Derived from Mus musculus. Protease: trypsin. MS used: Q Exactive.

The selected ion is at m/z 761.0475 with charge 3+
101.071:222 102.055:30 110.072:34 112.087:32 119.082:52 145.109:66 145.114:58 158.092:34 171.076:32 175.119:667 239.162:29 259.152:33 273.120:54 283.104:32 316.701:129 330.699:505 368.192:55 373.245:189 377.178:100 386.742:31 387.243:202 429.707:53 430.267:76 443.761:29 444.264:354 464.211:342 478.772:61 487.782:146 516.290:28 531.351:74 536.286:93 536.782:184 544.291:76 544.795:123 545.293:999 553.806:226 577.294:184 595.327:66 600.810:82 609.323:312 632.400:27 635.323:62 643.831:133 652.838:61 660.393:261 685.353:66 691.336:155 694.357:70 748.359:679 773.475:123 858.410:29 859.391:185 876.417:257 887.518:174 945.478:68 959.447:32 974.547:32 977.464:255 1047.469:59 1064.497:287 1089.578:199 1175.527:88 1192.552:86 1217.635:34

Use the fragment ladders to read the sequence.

Neutral precursor mass: 2280.121 Da, from m/z 761.0475 at charge 3+.

y series, C-terminal residue first, counted from water plus a proton (19.018):
y1 175.119: +156.101 = R
y3 377.178: +202.059 = a gap that fits A + M, or D + S (order open)
y4 464.211: +87.033 = S
y5 577.294: +113.083 = L/I
y6 691.336: +114.042 = N
y7 748.359: +57.023 = G
y8 876.417: +128.058 = Q
y9 977.464: +101.047 = T
y10 1064.497: +87.033 = S
y11 1192.552: +128.055 = Q
Remaining mass between the last y ion and MH+: 1088.58 = unidentified residues

For the b series, read from the N-terminus and start from a proton (1.007):
b1 259.152: +258.145 = N with the terminal +144.10
b2 531.351: +272.199 = K(+144.10)
b3 660.393: +129.042 = E
b4 773.475: +113.082 = L/I
b5 887.518: +114.043 = N
b6 974.547: +87.029 = S
b7 1089.578: +115.031 = D
b8 1217.635: +128.057 = Q

What the steps support is (itraq4)-NK(itraq4)ELNSDQSTQGNLS{202.059}R; they leave the rest open. L is written for L/I.

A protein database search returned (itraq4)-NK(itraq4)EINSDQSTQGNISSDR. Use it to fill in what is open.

202.059 Da is SD, whose residues add up to 202.059.
The whole peptide comes to 2280.119 Da, against 2280.121 measured.

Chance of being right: 0.99
What each peak is: Imm-Q at 101.071; Imm-E at 102.055; Imm-R-NH3 at 112.087; tag ion at 145.109; y1-NH3 at 158.092; y1 at 175.119; b1 at 259.152; y2-NH3 at 273.120; b3²⁺ at 330.699; y3 at 377.178; b4²⁺ at 387.243; y8-H2O²⁺ at 429.707; b5²⁺ at 444.264; y4 at 464.211; b6-H2O²⁺ at 478.772; b6²⁺ at 487.782; b2 at 531.351; b7-H2O²⁺ at 536.286; b7-NH3²⁺ at 536.782; b7²⁺ at 545.293; y5 at 577.294; b8-NH3²⁺ at 600.810; b8²⁺ at 609.323; a3 at 632.400; b9-H2O²⁺ at 643.831; b9²⁺ at 652.838; b3 at 660.393; y6 at 691.336; b10-H2O²⁺ at 694.357; y7 at 748.359; b4 at 773.475; y8-H2O at 858.410; y8-NH3 at 859.391; y8 at 876.417; b5 at 887.518; y9-H2O at 959.447; b6 at 974.547; y9 at 977.464; y10-NH3 at 1047.469; y10 at 1064.497; b7 at 1089.578; y11-NH3 at 1175.527; y11 at 1192.552; b8 at 1217.635